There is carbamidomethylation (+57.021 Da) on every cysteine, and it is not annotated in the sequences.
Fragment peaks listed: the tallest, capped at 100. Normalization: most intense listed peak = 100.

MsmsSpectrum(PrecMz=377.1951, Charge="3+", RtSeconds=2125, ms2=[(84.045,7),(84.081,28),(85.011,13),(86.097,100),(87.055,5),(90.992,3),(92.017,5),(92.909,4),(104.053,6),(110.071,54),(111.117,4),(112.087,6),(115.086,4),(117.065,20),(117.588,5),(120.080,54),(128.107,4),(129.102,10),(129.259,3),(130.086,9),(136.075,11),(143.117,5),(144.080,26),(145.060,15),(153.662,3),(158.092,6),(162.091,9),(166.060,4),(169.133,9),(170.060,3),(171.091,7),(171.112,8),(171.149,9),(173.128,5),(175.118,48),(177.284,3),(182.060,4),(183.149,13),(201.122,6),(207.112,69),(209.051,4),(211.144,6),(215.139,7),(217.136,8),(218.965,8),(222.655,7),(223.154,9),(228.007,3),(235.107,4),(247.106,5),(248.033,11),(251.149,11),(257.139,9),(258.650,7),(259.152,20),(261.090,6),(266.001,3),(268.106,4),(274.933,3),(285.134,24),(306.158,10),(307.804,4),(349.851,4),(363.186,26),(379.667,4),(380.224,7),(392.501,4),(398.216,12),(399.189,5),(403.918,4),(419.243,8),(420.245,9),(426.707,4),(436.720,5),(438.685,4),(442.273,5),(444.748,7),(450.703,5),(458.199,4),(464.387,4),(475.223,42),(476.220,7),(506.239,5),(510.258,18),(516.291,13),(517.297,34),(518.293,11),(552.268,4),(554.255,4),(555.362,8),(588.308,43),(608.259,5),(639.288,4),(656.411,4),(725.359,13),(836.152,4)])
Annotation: 175.118 is y1 +R | 475.223 is y5 | 588.308 is y6 +L | 725.359 is y7 +H | 363.186 is y7++ | 436.720 is y8++ +F | 145.060 is b2 +SG | 158.092 is y1-NH3 | 458.199 is y5-NH3 | 117.065 is a2 | 398.216 is internal-LFH | 84.045 is imm. E-H2O | 86.097 is imm. L/I | 110.071 is imm. H | 112.087 is imm. R-NH3 | 120.080 is imm. F
First choice: SGLFHLGGGER
Est. probability: 99%
Modifications: none | Formula: C49H76N16O15 | Calculated monoisotopic mass: 1128.5676 Da | Explained intensity: 41% | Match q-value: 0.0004 | Protein's organism: Nitrospira moscoviensis | Precursor neutral mass: 1128.563 Da

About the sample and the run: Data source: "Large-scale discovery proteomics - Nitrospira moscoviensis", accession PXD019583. Derived from Nitrospira moscoviensis. Experimental condition: run type: fraction series; strain: M-1; genome: NZ_CP011801.1; material: cells; medium: NOB mineral salts medium with nitrite; setting: membrane bioreactor, steady state; extract: soluble protein fraction, high pH reversed-phase fractionated; fraction: high pH fraction 5. The peptides result from digestion with trypsin. MS used: Q Exactive.